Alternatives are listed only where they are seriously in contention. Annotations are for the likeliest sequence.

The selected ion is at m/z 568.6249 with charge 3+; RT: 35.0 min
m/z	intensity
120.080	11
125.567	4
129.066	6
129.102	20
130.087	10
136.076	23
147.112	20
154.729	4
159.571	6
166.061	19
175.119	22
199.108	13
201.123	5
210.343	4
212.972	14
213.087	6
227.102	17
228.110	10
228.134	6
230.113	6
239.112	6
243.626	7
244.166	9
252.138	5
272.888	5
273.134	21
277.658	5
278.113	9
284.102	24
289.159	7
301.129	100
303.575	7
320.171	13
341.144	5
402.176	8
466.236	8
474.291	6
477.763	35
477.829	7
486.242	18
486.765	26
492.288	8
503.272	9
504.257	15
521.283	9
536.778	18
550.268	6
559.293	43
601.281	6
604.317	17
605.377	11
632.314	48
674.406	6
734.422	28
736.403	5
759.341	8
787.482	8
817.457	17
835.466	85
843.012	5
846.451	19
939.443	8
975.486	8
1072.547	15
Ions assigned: 147.112 (y1 +K); 474.291 (y4 +DLV); 674.406 (y6 +TV); 846.451 (y8 +GD); 975.486 (y9 +E); 1072.547 (y10 +P); 536.778 (y10++); 320.171 (b2 +RY); 504.257 (b4 +PS); 632.314 (b5 +Q); 129.102 (y1-H2O); 130.087 (y1-NH3); 486.242 (b4-H2O); 243.626 (b4-H2O++); 604.317 (a5); 136.076 (immonium Y)
Suggested sequence: RYPSQPEGDTVDLVK (0.99)
Modifications: none
Elemental formula: C74H118N20O26
From protein: Alpha-N-acetylglucosaminidase (NAGLU, G3MXZ7)
Location: 714-728
Organism: Bos taurus
Probable second peptide in the scan: YHTEIVFAR, charge 2, m/z 568.30; its peaks: 175.119 (y1); 301.129 (b2); 402.176 (b3); 492.288 (y4); 605.377 (y5); 734.422 (y6); 835.466 (y7)

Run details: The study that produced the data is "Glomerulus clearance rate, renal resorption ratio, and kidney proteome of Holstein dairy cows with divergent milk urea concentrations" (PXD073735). The sample was obtained from Bos taurus. The sample: strain: German Holstein; material: kidney cortex and medulla; medium: total mixed ration, 15% crude protein. The proteins had been digested by trypsin. Acquisition instrument: Q Exactive HF.